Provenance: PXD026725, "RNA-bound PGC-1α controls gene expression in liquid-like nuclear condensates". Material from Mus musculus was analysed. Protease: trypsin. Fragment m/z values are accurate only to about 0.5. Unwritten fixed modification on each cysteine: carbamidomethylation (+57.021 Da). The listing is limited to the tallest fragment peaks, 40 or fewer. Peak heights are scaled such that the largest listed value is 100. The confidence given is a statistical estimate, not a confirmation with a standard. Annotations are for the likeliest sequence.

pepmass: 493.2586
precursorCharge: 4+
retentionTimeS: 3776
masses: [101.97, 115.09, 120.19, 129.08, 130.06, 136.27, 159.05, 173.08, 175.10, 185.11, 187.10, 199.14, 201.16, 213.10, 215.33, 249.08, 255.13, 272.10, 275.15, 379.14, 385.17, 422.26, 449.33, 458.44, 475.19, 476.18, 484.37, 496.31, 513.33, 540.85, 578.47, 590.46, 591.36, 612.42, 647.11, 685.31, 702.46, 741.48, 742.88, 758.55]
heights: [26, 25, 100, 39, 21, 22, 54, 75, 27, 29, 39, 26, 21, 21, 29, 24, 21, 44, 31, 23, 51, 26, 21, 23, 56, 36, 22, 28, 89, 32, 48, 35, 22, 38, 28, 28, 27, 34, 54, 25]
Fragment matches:
175.10	y1 +R
578.47	y10^2
742.88	y13^2 +DTI
201.16	b2 +SL
272.10	b3 +A
702.46	b7
173.08	a2
685.31	y12^2 or b13^2
Suggested sequence: SLADVDTILAHTMGDVRR
Confidence: 0.90
Mods: none
Formula: C82H140N26O28S
Precursor error: +0.1 ppm
Protein's organism: Mus musculus
Measured neutral mass: 1969.005 Da